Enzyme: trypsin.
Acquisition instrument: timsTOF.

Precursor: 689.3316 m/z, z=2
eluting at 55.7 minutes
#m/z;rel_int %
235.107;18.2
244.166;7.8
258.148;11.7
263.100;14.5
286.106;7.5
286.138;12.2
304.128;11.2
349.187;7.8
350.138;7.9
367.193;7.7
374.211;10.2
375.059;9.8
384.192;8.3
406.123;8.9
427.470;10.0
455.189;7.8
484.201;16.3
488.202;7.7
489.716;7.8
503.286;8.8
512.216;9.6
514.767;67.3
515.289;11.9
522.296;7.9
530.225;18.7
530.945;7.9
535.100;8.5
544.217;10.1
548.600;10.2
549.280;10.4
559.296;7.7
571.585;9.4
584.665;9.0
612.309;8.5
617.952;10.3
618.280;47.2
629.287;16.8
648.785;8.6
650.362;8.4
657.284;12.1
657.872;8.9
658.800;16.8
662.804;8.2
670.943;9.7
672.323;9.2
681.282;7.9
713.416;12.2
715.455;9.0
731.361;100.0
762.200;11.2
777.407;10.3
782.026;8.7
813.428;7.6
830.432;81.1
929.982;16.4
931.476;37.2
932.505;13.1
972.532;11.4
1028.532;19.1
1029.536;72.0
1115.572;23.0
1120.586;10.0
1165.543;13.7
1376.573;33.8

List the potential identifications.
DFSPTVLEDQAR, firm, 99%

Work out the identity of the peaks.
y3 374.211; y5 618.280; y6 731.361; y7 830.432; y8 931.476; y9 1028.532; y9^2 514.767; y10 1115.572; b2 263.100; b3 350.138; y10-H2O^2 549.280; b5-H2O 530.225; b6-H2O 629.287; a2 235.107; int SPT 286.138

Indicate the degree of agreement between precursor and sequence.
Theoretical m/z 689.3359; mass error -6.2 ppm.

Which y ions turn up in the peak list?
y3, y5, y6, y7, y8, y9 and y10.

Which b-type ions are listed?
b2 and b3.